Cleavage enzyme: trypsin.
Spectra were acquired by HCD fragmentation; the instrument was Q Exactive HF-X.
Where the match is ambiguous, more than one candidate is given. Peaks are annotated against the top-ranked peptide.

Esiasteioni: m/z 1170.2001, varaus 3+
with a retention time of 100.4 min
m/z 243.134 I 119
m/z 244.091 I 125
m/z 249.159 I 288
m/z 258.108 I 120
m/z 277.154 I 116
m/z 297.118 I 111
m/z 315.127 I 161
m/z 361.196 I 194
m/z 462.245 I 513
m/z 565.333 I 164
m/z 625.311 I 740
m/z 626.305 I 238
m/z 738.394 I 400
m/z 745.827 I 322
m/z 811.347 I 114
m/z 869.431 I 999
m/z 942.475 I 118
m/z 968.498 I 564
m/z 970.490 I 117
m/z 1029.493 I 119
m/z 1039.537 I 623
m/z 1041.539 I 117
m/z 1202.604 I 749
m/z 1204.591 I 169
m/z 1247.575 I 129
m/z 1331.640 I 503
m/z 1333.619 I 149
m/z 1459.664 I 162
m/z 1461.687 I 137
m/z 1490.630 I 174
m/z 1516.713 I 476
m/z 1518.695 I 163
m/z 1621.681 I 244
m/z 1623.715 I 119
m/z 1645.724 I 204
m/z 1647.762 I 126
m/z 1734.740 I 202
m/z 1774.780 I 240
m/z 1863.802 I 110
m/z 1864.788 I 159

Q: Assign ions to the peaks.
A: 361.196 (y2) | 462.245 (y3) | 625.311 (y4) | 738.394 (y5) | 869.431 (y6) | 968.498 (y7) | 1039.537 (y8) | 1202.604 (y9) | 1331.640 (y10) | 1516.713 (y12) | 1774.780 (y14) | 277.154 (b2) | 942.475 (b8) | 1029.493 (b9) | 1247.575 (b11) | 1490.630 (b13) | 745.827 (b13^2) | 1621.681 (b14) | 811.347 (b14^2) | 1863.802 (b16) | 249.159 (a2) | 243.134 (int IE) | 244.091 (int NE) | 258.108 (int EQ) | 297.118 (int EGQ-H2O) | 315.127 (int EGQ)

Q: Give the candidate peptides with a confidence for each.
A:
- YIEQATVHSSMNEMLEEGQEYAVMLYTWR | 99%